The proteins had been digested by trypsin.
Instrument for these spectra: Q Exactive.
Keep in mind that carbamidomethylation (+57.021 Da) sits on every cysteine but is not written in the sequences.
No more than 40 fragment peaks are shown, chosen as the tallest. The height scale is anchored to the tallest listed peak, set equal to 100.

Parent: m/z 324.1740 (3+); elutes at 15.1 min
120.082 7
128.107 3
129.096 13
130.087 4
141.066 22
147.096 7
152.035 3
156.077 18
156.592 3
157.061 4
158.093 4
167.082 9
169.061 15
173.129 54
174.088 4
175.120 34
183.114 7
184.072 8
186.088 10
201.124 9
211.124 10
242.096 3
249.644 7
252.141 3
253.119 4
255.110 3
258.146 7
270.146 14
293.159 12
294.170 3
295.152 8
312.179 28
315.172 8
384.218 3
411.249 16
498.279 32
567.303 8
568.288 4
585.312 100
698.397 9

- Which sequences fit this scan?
  * ANSLSSVHR, 99%

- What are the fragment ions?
  156.59 y2²⁺, 158.09 a2, 169.06 b2-NH3, 173.13 internal SL-CO, 175.12 y1, 183.11 internal SL-H2O, 186.09 b2, 201.12 internal SL, 249.64 y4²⁺, 255.11 b3-H2O, 293.16 y5²⁺, 294.17 y2-H2O, 295.15 y2-NH3, 312.18 y2, 411.25 y3, 498.28 y4, 567.30 y5-H2O, 568.29 y5-NH3, 585.31 y5, 698.40 y6

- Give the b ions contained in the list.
  b2.

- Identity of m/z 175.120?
  m/z 175.120 represents y1, namely the last residue (R), charge 1+.

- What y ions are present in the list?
  y1, y2, y3, y4, y5 and y6.

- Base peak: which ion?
  The ion y5 gives the peak at m/z 585.312; it corresponds to the last 5 residues (SSVHR), charge 1+.